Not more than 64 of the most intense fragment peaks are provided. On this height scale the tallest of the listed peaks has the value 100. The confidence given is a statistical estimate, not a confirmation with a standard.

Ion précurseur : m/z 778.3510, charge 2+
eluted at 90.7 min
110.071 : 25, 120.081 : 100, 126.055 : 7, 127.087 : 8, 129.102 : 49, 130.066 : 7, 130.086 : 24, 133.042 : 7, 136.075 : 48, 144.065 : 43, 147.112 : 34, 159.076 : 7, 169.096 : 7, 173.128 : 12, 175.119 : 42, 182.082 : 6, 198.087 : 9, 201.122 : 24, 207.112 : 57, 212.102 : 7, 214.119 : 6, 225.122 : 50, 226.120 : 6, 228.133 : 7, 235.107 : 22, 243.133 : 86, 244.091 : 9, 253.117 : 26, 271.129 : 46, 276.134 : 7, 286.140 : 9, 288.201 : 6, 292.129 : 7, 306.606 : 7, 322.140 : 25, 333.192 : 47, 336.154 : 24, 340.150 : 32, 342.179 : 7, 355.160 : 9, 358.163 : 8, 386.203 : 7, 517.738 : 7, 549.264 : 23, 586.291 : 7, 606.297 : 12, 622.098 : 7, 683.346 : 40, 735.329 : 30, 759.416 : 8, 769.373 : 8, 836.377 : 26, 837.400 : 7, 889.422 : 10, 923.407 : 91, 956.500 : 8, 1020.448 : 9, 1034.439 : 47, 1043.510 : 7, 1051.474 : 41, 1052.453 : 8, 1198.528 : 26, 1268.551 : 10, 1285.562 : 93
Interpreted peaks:
ion	m/z
y1	147.112
y2	333.192
y4	549.264
y6	735.329
y7	836.377
y8	923.407
y9	1051.474
y10	1198.528
y11	1285.562
b2	271.129
b3	358.163
y1-18	129.102
y1-17	130.086
y9-17	1034.439
y11-17	1268.551
b2-18	253.117
b3-18	340.150
a1	144.065
a2	243.133
internal TG	159.076
internal SF-28	207.112
internal SF	235.107
internal FQ	276.134
immonium F	120.081
Sequences that fit:
1) [Acetyl]-EVSFQSTGESEWK: secure, 99%
Modifications: acetylation on the N-terminus
Elemental formula: C68H98N16O26
Calculated monoisotopic mass: 1554.6838 Da
Explained intensity: 65%
Cleavages seen: 9 of 12
Protein: Complement component 1 Q subcomponent-binding protein, mitochondrial (C1QBP, Q07021)
Protein positions: 208-220
Species: Homo sapiens

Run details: Organism of origin: Homo sapiens. Experimental condition: material: cultured cells; medium: RPMI 1640 with 10% fetal calf serum. The protease used was trypsin. The experiment used HCD for fragmentation.